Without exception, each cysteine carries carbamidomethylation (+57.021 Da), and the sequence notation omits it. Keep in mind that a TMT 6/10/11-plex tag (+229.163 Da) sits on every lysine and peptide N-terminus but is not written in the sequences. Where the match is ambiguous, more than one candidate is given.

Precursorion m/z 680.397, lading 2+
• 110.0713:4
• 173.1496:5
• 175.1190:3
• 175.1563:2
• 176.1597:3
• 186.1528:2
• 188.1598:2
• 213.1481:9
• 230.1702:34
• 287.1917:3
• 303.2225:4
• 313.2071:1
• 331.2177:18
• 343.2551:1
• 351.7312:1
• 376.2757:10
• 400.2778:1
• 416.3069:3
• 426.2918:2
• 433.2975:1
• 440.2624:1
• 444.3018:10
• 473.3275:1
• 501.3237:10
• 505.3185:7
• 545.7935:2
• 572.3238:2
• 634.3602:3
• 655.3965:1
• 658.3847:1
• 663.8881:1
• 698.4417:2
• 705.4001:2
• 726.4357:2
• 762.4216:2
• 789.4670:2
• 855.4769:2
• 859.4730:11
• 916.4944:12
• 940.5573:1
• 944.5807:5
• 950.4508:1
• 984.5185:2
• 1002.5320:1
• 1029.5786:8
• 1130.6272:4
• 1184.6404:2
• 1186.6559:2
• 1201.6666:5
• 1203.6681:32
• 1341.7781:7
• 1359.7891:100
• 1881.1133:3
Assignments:
| m/z | ion |
|---|---|
| 1359.7891 | prec |
| 230.1702 | whole tag |
| 331.2177 | b(1) |
| 916.4944 | y(7) |
| 859.4730 | y(6) |
| 376.2757 | y(1) |
| 501.3237 | b(3) |
| 444.3018 | b(2) |
| 1029.5786 | y(8) |
| 505.3185 | y(2) |
| 303.2225 | a(1) |
| 416.3069 | a(2) |
| 634.3602 | y(3) |
| 855.4769 | b(7) |
| 705.4001 | y(4) |
| 726.4357 | b(6) |
| 698.4417 | a(6) |
| 426.2918 | b(2)-18 |
| 984.5185 | b(8) |
| 762.4216 | y(5) |
| 655.3965 | b(5) |
| 473.3275 | a(3) |
ID: TLGPGAEEK
Assignment confidence: confident
PTMs: only the fixed ones
Elemental formula: C54[13C]8H104N12[15N]2O19
Bonds covered: 8 of 8
Protein's organism: Homo sapiens
Measured neutral mass: 1358.779 Da

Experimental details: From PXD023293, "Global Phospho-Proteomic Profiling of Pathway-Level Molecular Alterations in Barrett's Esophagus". Sample species: Homo sapiens. Recorded for this sample: material: esophageal biopsy; multiplexed: Barrett's esophagus, paired adjacent normal and non-Barrett's control biopsies. Protease for the digest: trypsin. MS instrument: Q Exactive HF-X. Fragments with a clear isotope pattern were recalculated as singly charged ions.